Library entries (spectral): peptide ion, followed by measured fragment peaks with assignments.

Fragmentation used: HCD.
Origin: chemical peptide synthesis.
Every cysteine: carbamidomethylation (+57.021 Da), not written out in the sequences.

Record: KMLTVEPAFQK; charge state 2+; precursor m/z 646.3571
120.081; 0.15 "Imm-F"
129.102; 1.00 "y1-H2O"
130.086; 0.07 "y1-NH3"
147.113; 0.14 "y1"
167.118; 0.07
169.097; 0.04 "int(PA)"
184.144; 0.05
185.129; 0.03
197.165; 0.10
201.123; 0.03 "int(TV)"
215.120; 0.10
217.137; 0.04 "int(ML-CO)"
225.105; 0.09
239.150; 0.03
240.134; 0.06
242.132; 0.05 "b2-H2O"
243.115; 0.08 "b2-NH3"
245.132; 0.03 "int(ML)"
257.161; 0.11 "y2-H2O"
258.144; 0.17 "y2-NH3"
260.142; 0.14 "b2"
275.171; 0.14 "y2"
276.134; 0.07 "int(FQ)"
296.197; 0.03
297.228; 0.05
316.166; 0.06 "int(PAF)"
333.191; 0.03
346.180; 0.03 "int(MLT)"
355.216; 0.12 "b3-H2O"
356.201; 0.04 "b3-NH3"
373.226; 0.18 "b3"
399.197; 0.03
422.240; 0.18 "y3"
443.249; 0.04 "int(LTVE)"
444.222; 0.12 "int(PAFQ)"
445.215; 0.03
456.264; 0.07 "b4-H2O"
462.237; 0.03
474.274; 0.06 "b4"
493.276; 0.04 "y4"
545.356; 0.03
555.337; 0.06 "b5-H2O"
572.320; 0.04
573.329; 0.09
590.329; 0.93 "y5"
637.353; 0.09 "prec-H2O 2+"
637.848; 0.15 "prec-NH3 2+"
684.376; 0.05 "b6-H2O"
685.364; 0.03 "b6-NH3"
701.360; 0.16 "y6-H2O"
702.381; 0.21 "b6"
719.372; 0.22 "y6"
758.412; 0.03
818.440; 0.22 "y7"
870.475; 0.17 "b8"
902.464; 0.03 "y8-NH3"
919.488; 0.43 "y8"
999.526; 0.03 "b9-H2O"
1014.562; 0.03 "y9-H2O"
1015.553; 0.04 "y9-NH3"
1017.543; 0.13 "b9"
1032.572; 0.54 "y9"
1145.603; 0.06 "b10"
1163.614; 0.28 "y10"
Confidence in the match: 99%